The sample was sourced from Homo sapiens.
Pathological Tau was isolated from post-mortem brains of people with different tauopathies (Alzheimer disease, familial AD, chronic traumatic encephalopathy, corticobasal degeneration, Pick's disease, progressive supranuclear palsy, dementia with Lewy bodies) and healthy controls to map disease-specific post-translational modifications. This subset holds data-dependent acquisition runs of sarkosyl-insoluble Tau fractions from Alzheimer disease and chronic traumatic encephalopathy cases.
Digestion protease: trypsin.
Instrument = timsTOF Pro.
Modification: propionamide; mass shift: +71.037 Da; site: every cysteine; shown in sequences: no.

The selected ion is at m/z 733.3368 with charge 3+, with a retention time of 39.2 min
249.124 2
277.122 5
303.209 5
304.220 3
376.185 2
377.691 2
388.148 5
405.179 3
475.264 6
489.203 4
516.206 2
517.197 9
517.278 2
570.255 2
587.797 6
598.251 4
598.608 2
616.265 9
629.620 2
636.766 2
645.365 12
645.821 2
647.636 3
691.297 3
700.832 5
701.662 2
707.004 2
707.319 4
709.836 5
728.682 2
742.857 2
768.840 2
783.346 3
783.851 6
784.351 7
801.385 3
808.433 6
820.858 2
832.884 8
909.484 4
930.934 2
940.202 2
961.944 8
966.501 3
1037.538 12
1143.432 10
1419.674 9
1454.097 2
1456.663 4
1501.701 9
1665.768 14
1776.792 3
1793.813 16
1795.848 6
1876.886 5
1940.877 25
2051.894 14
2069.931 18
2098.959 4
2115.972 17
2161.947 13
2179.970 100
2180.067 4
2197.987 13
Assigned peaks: 303.21 -> y2 | 376.19 -> FEV internal | 388.15 -> b3-NH3 | 405.18 -> b3 | 475.26 -> y4 | 516.21 -> b4-H2O | 517.20 -> b4-NH3 | 587.80 -> y11++ | 598.61 -> y16+++ | 616.27 -> b5-NH3 | 645.37 -> y6 | 647.64 -> y17+++ | 700.83 -> y13-H2O++ | 709.84 -> y13++ | 783.35 -> y14++ | 808.43 -> y7 | 832.88 -> y15++ | 909.48 -> y8 | 961.94 -> y17-H2O++ | 966.50 -> y9 | 1037.54 -> y10 | 1143.43 -> b9-H2O | 1501.70 -> y14-CH4SO | 1776.79 -> y16-NH3 | 1793.81 -> y16 | 1876.89 -> y17-CH4SO | 1940.88 -> y17 | 2051.89 -> b18 | 2069.93 -> y18 | 2197.99 -> prec
Peptide call: QEFEVM(+15.99)EDHAGTYGLGDRK
Match confidence: very strong
Theoretical neutral mass: 2196.9746 Da; Matched intensity: 49%; Cleavages seen: 15 of 18; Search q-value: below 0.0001; Protein's organism: Homo sapiens; Observed mass: 2196.989 Da; Residues the ladder does not order: E7-D8, G14-L15, G16-D17